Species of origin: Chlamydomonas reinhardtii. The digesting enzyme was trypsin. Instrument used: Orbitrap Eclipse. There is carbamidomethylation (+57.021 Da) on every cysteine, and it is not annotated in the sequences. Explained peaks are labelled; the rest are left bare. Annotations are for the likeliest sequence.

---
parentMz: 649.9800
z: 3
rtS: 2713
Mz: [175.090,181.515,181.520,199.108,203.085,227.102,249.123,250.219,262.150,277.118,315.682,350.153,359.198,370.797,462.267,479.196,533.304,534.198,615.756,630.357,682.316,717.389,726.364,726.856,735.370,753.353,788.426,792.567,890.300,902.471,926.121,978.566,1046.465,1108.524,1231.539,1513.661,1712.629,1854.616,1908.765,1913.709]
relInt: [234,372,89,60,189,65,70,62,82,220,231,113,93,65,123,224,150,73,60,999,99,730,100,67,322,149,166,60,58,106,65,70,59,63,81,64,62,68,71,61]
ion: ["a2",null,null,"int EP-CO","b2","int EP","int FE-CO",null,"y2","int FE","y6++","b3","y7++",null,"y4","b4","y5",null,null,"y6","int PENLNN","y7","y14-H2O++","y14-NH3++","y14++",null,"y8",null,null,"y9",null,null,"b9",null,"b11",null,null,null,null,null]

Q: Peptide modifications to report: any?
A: No reportable modification.

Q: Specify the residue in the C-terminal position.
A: Arginine [R].

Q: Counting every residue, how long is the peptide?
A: It has 18 residues.

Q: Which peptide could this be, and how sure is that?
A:
* AMFEPENLNNASPATVSR (0.99)

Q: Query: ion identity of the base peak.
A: The ion at m/z 630.357 is y6, corresponding to the last 6 residues (PATVSR), charge 1+.

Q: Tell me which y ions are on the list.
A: y2, y4, y5, y6, y7, y8, y9 and y14.

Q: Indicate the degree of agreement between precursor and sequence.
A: From the calculated m/z, 649.9792, an error of +1.3 ppm follows.

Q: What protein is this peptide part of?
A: Dynein gamma chain, flagellar outer arm (ODA2, Q39575), residues 2211 to 2228; number of other genes with the same peptide: 1.